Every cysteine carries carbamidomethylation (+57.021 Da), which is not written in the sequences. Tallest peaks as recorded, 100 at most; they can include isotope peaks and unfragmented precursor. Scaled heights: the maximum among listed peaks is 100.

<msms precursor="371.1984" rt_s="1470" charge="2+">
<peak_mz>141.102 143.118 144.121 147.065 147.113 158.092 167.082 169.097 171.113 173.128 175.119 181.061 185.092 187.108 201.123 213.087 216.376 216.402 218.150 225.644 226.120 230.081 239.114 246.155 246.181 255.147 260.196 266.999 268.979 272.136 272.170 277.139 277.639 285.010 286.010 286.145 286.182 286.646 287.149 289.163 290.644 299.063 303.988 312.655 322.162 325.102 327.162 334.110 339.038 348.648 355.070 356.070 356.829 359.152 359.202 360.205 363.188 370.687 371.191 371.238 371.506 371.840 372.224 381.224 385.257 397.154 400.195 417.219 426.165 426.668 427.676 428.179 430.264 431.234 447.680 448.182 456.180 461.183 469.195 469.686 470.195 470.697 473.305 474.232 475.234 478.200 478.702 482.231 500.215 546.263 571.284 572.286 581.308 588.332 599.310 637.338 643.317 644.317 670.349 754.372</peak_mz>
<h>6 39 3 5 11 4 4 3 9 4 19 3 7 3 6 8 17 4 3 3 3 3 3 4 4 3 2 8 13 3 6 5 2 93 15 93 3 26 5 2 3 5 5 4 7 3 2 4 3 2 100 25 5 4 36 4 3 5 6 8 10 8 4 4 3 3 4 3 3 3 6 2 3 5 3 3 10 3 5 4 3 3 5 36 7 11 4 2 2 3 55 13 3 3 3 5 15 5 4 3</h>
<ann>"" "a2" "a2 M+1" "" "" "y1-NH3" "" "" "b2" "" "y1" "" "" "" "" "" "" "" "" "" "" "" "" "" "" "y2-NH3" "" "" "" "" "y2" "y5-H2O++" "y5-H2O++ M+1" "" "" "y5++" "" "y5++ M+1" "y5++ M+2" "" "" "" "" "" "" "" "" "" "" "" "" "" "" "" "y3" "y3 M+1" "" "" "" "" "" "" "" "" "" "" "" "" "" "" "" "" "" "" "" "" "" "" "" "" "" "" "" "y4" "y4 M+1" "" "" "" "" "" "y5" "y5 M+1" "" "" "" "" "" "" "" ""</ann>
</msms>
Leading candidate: GLPDSPR
Confidence: probable
Chemical formula: C31H52N10O11 | Calculated mass: 740.3817 Da | Precursor mass error: +0.7 ppm | Intensity explained: 38% | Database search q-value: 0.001 | Observed mass: 740.382 Da

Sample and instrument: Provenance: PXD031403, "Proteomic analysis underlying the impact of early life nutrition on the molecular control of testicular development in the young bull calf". Taxon: Bos taurus. Experimental condition: material: testes parenchyma. Digest: trypsin. Mass spectrometer Q Exactive, fragmentation HCD.